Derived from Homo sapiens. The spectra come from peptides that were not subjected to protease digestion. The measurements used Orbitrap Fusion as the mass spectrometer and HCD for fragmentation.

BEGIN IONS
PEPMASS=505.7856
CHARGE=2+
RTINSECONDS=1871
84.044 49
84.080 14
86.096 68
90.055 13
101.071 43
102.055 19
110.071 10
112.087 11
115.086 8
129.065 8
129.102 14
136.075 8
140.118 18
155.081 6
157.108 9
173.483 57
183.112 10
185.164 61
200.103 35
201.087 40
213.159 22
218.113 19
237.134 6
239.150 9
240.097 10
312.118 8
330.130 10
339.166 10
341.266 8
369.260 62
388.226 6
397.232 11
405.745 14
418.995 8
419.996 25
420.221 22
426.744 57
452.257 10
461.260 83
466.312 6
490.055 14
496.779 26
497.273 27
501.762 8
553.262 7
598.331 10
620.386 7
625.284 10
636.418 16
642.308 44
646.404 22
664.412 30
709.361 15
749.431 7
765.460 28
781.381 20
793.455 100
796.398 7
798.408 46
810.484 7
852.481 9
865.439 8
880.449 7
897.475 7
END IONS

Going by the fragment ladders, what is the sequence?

The precursor ion at m/z 505.7856 carries charge 2+, so its neutral mass is 1009.557 Da.

y ladder from the C-terminus, baseline water + proton = 19.018:
y1 90.055: +71.037 = A
y2 218.113: +128.058 = Q
y ion 642.308: +424.195 = an open gap
y ion 798.408: +156.100 = R
y ion 897.475: +99.067 = V
From the end of the y ladder to the whole peptide (MH+): 113.09 = L/I

Start at 1.007 (a proton) and follow the b series from the N-terminus:
b2 213.159: +212.152 = a gap, perhaps L/I + V
b3 369.260: +156.101 = R
b4 466.312: +97.052 = P
b6 664.412: +198.100 = a gap, perhaps P + T
b7 793.455: +129.043 = E
Mass difference, last b ion to MH+ minus H2O: 199.10 = a gap, perhaps A + Q

Together the steps give LVRP{198.100}EQA, with each open stretch written as its mass. L is written for L/I.

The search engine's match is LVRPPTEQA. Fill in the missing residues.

Gap 198.100 -> PT (198.100)
Whole peptide: calculated 1009.556 Da, measured 1009.557.

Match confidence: 99%
Fragment assignments:
793.455,b7
461.260,b8^2
86.096,imm L/I
369.260,b3
185.164,a2
84.044,imm E-H2O
798.408,y7
642.308,y6
101.071,imm Q
201.087,y2-NH3
200.103,y2-H2O
664.412,b6
765.460,a7
497.273,parent-NH3^2
496.779,parent-H2O^2
646.404,b6-H2O
213.159,b2
781.381,y7-NH3
102.055,imm E
218.113,y2
636.418,a6
90.055,y1
112.087,imm R-NH3
397.232,b7^2
330.130,y3-NH3
452.257,b8-H2O^2
625.284,y6-NH3
341.266,a3
897.475,y8
553.262,internal-PPTEQ
880.449,y8-NH3
466.312,b4
388.226,b7-H2O^2